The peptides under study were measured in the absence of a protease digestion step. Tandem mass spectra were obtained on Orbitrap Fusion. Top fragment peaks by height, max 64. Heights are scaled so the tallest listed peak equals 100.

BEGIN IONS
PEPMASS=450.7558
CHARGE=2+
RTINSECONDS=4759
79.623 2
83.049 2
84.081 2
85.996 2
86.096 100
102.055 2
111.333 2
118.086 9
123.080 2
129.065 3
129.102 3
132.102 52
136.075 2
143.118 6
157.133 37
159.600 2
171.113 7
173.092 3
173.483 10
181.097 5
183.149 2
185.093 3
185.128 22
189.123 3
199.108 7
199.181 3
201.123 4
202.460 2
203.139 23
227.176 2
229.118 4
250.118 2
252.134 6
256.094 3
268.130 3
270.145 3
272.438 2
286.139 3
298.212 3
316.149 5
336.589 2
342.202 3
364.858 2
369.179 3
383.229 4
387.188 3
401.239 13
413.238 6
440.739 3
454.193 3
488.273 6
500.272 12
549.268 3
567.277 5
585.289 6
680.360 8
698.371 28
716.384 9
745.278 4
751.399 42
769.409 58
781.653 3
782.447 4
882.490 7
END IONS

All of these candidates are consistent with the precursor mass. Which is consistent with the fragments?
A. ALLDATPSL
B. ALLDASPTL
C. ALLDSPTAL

Candidate C.

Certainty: 0.99
Matched peaks:
- immonium L/I, 86.096
- b8, 769.409
- y1, 132.102
- b8-18, 751.399
- a2, 157.133
- b7, 698.371
- y2, 203.139
- b2, 185.128
- y4, 401.239
- b5, 500.272
- y7, 716.384
- b7-18, 680.360
- int PT-28, 171.113
- int PT, 199.108
- int PTA-18, 252.134
- y5, 488.273
- b4, 413.238
- y6-18, 585.289
- int PT-18, 181.097
- int LDS, 316.149
- int LD, 229.118
- int LD-28, 201.123
- y4-18, 383.229
- b3, 298.212
- int SPT-18, 268.130
- int PTA, 270.145
- int SPT, 286.139
- int TA, 173.092
- int LLD, 342.202
- int LL-28, 199.181
- int SP, 185.093
- int LL, 227.176